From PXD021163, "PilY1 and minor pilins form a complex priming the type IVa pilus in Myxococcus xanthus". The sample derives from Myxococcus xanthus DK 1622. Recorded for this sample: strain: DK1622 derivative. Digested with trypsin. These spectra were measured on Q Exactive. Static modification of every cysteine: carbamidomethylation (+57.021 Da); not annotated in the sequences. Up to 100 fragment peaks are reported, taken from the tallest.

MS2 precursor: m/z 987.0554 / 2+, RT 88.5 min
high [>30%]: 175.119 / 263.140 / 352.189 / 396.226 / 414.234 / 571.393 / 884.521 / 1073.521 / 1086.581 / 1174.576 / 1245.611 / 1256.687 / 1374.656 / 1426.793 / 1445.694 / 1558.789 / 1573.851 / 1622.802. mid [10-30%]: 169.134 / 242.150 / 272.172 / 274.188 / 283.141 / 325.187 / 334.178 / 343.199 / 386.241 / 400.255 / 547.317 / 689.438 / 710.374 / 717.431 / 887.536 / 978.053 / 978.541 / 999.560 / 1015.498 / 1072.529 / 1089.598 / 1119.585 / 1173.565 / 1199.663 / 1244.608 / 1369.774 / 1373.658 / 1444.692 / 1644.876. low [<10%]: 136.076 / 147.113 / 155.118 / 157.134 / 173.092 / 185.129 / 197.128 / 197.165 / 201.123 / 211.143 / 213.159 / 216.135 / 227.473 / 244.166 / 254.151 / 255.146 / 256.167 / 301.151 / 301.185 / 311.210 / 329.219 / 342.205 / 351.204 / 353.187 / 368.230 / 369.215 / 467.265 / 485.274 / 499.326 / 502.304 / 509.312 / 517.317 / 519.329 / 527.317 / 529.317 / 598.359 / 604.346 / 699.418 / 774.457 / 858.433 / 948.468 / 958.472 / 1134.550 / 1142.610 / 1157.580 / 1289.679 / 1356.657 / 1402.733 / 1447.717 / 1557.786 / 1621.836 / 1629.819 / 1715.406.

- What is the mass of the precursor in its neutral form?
  It is 1972.096 Da, since (m/z − 1.00728) × 2 gives that value.

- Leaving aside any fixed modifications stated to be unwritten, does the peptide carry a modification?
  None.

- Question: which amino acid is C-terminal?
  That is arginine (R).

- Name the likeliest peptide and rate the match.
  KSLAFGLGLSDPTDLAIVR [99%]

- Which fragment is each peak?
  175.119 y1 | 216.135 b2 | 274.188 y2 | 311.210 b3-H2O | 329.219 b3 | 400.255 b4 | 529.317 b5-H2O | 571.393 y5 | 604.346 b6 | 689.438 a7 | 699.418 b7-H2O | 717.431 b7 | 774.457 b8 | 884.521 y8 | 887.536 b9 | 978.053 parent-H2O^2+ | 978.541 parent-NH3^2+ | 999.560 y9 | 1086.581 y10 | 1089.598 b11 | 1199.663 y11 | 1256.687 y12 | 1369.774 y13 | 1402.733 b14 | 1426.793 y14 | 1573.851 y15

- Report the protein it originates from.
  Aminotransferase, class V (MXAN_5155, Q1D215), residues 131 to 149.

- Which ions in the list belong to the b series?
  b2, b3, b4, b6, b7, b8, b9, b11 and b14.